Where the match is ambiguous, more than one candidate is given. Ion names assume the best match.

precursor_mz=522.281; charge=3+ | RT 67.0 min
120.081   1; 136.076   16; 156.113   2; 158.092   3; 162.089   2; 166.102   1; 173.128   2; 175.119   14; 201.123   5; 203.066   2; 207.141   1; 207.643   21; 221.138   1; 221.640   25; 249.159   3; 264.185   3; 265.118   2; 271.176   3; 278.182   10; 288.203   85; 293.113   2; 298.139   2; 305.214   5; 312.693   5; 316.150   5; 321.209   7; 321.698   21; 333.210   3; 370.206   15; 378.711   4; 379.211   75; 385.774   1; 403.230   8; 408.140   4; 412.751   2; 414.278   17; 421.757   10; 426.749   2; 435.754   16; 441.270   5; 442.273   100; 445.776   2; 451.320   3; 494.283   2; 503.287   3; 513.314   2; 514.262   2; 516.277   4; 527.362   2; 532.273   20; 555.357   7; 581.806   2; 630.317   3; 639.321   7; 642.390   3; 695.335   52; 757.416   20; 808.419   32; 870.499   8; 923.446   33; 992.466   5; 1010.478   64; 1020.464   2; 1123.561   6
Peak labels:
- 175.12: y1 +R
- 288.20: y2 +L
- 403.23: y3 +D
- 532.27: y4 +E
- 695.34: y5 +Y
- 808.42: y6 +L
- 923.45: y7 +D
- 1010.48: y8 +S
- 1123.56: y9 +I
- 442.27: b1 +(+304.21)-H
- 221.64: b1++
- 555.36: b2 +I
- 278.18: b2++
- 642.39: b3 +S
- 321.70: b3++
- 757.42: b4 +D
- 379.21: b4++
- 870.50: b5 +L
- 435.75: b5++
- 581.81: b7++ +YE
- 639.32: b8++ +D
- 158.09: y1-NH3
- 271.18: y2-NH3
- 514.26: y4-H2O
- 992.47: y8-H2O
- 312.69: b3-H2O++
- 370.21: b4-H2O++
- 426.75: b5-H2O++
- 630.32: b8-H2O++
- 414.28: a1
- 527.36: a2
- 516.28: prec-H2O+++
- 173.13: int(IS-CO)
- 201.12: int(IS)
- 203.07: int(SD)
- 265.12: int(YE-CO)
- 293.11: int(YE)
- 298.14: int(ISD-H2O)
- 316.15: int(ISD)
- 408.14: int(YED)
- 136.08: immonium Y
- 305.21: cleaved tag
Call: (+304.21)-HISDLYEDLR
Estimated confidence: 0.99
Chemical formula: C63[13C]7H110N16[15N]2O22
Share of listed intensity explained: 90%
Bonds covered: 9 of 9
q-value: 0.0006
Measured neutral mass: 1563.821 Da
Order not shown by the fragments: none

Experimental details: The origin of the sample is Mus musculus. Sample details: extract: streptavidin-enriched biotinylated proteins; fraction: fraction 3. Peptides were produced with trypsin as the protease. These are HCD spectra.